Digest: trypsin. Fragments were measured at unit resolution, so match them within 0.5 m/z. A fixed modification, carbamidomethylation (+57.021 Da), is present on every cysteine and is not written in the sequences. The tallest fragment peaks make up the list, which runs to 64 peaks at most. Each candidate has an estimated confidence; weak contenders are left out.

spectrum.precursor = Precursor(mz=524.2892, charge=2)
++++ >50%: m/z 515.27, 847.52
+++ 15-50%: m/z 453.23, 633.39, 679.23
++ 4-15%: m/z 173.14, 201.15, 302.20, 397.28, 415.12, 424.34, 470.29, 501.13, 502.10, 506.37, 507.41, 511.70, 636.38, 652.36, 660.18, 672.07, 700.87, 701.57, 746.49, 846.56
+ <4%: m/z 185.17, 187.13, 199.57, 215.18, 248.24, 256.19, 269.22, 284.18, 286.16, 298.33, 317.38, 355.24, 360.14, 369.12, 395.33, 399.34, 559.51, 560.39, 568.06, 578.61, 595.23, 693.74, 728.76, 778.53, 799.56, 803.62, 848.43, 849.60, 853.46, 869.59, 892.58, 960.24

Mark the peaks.
y1 185.17 | y2 256.19 | y3 355.24 | y4 470.29 | y5 633.39 | y6 746.49 | y7 847.52 | y7++ 424.34 | b2 201.15 | b3 302.20 | y4-NH3 453.23 | b4-H2O 397.28 | b5-H2O 560.39 | a2 173.14 | parent-H2O++ 515.27 | y7 isotope 848.43

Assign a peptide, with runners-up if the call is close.
TVTIYDVAR[Label:13C(6)15N(4)] - 99%

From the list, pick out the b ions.
b2 and b3.

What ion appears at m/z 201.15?
m/z: 201.15 | Ion: b2 | Description: the first 2 residues (TV), charge 1+

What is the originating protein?
Catabolite control protein A (ccpA, P67655), residues 2 to 10.